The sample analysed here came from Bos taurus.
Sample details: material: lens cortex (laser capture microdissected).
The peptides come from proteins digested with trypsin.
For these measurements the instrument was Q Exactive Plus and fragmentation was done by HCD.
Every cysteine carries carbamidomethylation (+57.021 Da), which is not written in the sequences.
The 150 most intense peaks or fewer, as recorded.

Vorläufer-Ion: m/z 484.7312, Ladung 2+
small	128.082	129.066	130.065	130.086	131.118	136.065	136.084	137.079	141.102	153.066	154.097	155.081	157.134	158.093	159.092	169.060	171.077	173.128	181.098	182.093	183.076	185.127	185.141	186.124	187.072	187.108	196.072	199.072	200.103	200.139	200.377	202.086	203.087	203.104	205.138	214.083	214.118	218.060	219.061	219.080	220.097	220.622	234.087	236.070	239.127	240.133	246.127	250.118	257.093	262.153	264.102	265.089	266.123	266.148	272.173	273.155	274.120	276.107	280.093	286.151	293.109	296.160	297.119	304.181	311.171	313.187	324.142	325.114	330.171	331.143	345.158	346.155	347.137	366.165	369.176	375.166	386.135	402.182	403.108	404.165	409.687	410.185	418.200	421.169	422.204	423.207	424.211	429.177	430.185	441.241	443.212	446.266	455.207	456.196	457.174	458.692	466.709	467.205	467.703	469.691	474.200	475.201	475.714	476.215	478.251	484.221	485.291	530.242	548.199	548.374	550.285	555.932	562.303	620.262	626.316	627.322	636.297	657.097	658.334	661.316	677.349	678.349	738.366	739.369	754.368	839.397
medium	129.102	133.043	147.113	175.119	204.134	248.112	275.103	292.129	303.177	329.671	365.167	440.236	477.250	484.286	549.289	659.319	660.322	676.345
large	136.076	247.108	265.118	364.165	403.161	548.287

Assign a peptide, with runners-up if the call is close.
* EYQALCGK | 99%

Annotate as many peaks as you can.
147.113 (y1) | 204.134 (y2) | 364.165 (y3) | 477.250 (y4) | 239.127 (y4++) | 548.287 (y5) | 676.345 (y6) | 293.109 (b2) | 421.169 (b3) | 129.102 (y1-H2O) | 130.086 (y1-NH3) | 186.124 (y2-H2O) | 187.108 (y2-NH3) | 346.155 (y3-H2O) | 347.137 (y3-NH3) | 659.319 (y6-NH3) | 275.103 (b2-H2O) | 403.161 (b3-H2O) | 474.200 (b4-H2O) | 265.118 (a2) | 157.134 (internal-AL-CO) | 185.127 (internal-AL) | 200.103 (internal-QA) | 218.060 (internal-CG) | 246.127 (internal-LC-CO) | 274.120 (internal-LC) | 292.129 (internal-YQ) | 313.187 (internal-QAL) | 331.143 (internal-LCG) | 345.158 (internal-ALC) | 402.182 (internal-ALCG) | 133.043 (C(cam) immonium) | 136.076 (Y immonium) | 137.079 (Y immonium iso1) | 205.138 (y2 iso1) | 219.061 (internal-CG iso1) | 266.123 (a2 iso1) | 276.107 (b2-H2O iso1) | 365.167 (y3 iso1) | 404.165 (b3-H2O iso1) | 475.201 (b4-H2O iso1) | 478.251 (y4 iso1) | 549.289 (y5 iso1) | 660.322 (y6-NH3 iso1) | 677.349 (y6 iso1) | 678.349 (y6 iso2)

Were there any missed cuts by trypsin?
No site was missed.

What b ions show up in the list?
b2 and b3.

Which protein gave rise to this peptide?
Annexin A3 (ANXA3, Q3SWX7), residues 59 to 66 (shared; other genes: 1).